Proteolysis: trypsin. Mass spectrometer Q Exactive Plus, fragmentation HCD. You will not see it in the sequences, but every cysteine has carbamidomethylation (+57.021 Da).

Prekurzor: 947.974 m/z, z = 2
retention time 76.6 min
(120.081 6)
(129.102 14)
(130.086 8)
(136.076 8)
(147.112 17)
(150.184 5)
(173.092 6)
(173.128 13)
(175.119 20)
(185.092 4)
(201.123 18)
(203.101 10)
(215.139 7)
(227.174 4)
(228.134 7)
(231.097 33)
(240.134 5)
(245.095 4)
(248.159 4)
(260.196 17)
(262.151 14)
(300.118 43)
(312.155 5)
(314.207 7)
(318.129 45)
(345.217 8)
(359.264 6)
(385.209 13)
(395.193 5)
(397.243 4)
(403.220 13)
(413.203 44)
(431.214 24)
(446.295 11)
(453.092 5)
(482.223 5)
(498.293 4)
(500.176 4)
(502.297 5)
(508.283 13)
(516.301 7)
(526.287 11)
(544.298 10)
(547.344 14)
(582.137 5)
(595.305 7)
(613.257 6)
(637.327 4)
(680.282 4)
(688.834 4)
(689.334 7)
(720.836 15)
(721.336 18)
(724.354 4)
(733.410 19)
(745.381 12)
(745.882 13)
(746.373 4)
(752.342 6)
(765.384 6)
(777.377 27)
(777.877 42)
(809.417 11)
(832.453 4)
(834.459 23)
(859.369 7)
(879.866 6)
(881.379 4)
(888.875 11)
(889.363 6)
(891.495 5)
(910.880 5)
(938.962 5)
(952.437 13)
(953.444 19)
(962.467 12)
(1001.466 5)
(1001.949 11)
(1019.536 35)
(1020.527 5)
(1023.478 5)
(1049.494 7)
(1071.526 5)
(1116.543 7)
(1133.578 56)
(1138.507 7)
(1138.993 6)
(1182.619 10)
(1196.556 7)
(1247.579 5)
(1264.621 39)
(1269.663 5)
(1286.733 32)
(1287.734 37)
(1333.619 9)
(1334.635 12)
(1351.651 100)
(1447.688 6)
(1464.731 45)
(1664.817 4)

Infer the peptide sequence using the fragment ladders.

The precursor m/z of 947.974 at charge 2+ translates to a neutral mass of 1893.933 Da.

Start at 19.018 (water plus a proton) and follow the y series from the C-terminus:
y1 147.112: +128.094 = K
y2 260.196: +113.084 = L/I
y3 359.264: +99.068 = V
y4 446.295: +87.031 = S
y5 547.344: +101.049 = T
y(n) 733.410: +186.066 = tentatively W, or A + D, or E + G, order unknown
y(n) 834.459: +101.049 = T
y(n) 1019.536: +185.077 = tentatively A + N, or G + Q, order unknown
y(n) 1133.578: +114.042 = N
y(n) 1264.621: +131.043 = M
y(n) 1351.651: +87.030 = S
y(n) 1464.731: +113.080 = L/I
Intact peptide (MH+) less the final y ion: 430.21 = unidentified residues

b series (read from the N-terminus; start 1.007, a proton):
b2 231.097: +230.090 = tentatively E + T, or M + V, order unknown
b3 318.129: +87.032 = S
b4 431.214: +113.085 = L/I
b5 544.298: +113.084 = L/I

Putting the steps together: [230.090]SLLSMN[185.077]T[186.066]TSVLK. This is not a full sequence. I and L are not distinguished.

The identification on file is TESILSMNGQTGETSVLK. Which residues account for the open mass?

TE accounts for the 230.090 gap (calc. 230.090).
GQ accounts for the 185.077 gap (calc. 185.080).
GE accounts for the 186.066 gap (calc. 186.064).
Peptide mass: 1893.935 Da (calculated).

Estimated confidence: 0.99
Identified fragments: 129.102 y1-18; 130.086 y1-17; 147.112 y1; 173.128 internal SI-28; 201.123 internal SI; 203.101 a2; 227.174 internal IL; 231.097 b2; 260.196 y2; 300.118 b3-18; 314.207 internal SIL; 318.129 b3; 359.264 y3; 403.220 a4; 413.203 b4-18; 431.214 b4; 446.295 y4; 516.301 a5; 526.287 b5-18; 544.298 b5; 547.344 y5; 724.354 y14-17^2+; 733.410 y7; 834.459 y8; 938.962 parent-18^2+; 1019.536 y10; 1116.543 y11-17; 1133.578 y11; 1247.579 y12-17; 1264.621 y12; 1334.635 y13-17; 1351.651 y13; 1464.731 y14